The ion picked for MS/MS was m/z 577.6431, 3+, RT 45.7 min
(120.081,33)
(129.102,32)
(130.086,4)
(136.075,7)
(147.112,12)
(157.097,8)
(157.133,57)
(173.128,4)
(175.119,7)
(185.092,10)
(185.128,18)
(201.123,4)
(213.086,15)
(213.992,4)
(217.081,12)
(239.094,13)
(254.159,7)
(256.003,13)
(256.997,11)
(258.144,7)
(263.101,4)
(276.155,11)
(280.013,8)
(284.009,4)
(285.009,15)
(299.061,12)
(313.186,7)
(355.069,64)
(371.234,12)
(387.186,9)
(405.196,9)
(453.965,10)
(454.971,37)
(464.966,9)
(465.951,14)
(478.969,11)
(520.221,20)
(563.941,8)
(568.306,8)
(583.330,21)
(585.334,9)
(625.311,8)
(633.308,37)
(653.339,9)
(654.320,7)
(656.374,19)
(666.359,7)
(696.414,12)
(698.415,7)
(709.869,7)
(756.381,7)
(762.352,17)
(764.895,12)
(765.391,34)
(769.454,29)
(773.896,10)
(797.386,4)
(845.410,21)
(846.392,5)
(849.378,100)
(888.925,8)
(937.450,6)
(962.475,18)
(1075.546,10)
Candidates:
* REIKQ[Deamidated]LLSELDEEK 0.99
Precursor mass error: -1.3 ppm | Protein's organism: Homo sapiens
Fragment matches:
mz,ion
129.10,y(1)-H2O
130.09,y(1)-NH3
147.11,y(1)
258.14,y(2)-H2O
276.16,y(2)
371.23,a(3)
387.19,y(3)-H2O
405.20,y(3)
520.22,y(4)
633.31,y(5)
656.37,b(5)
762.35,y(6)
769.45,b(6)
849.38,y(7)
962.48,y(8)
1075.55,y(9)

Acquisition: The specimen is from Homo sapiens. Protease used: trypsin. Fragmented using HCD.